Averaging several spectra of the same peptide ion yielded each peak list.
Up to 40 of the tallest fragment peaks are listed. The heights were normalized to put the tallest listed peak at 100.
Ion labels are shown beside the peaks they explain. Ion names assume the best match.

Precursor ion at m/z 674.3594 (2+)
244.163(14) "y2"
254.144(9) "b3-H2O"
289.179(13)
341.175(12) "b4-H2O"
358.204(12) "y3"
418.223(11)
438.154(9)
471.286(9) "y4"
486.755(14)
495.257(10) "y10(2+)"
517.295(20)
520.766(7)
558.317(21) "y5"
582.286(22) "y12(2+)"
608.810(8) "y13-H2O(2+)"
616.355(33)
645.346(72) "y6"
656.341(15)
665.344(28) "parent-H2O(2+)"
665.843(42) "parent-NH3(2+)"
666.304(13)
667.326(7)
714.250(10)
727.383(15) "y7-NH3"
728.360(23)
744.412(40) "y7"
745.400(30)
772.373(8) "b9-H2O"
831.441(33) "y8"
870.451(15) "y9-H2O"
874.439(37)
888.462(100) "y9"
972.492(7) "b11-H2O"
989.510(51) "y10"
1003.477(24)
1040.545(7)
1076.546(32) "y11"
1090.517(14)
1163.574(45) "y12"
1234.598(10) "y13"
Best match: LASSTGSVSSLNPK
Posterior probability: 0.99
Explained intensity: 68%; Bonds covered: 12 of 13

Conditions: The biological material was derived from Zea mays. The method of fragmentation was CID.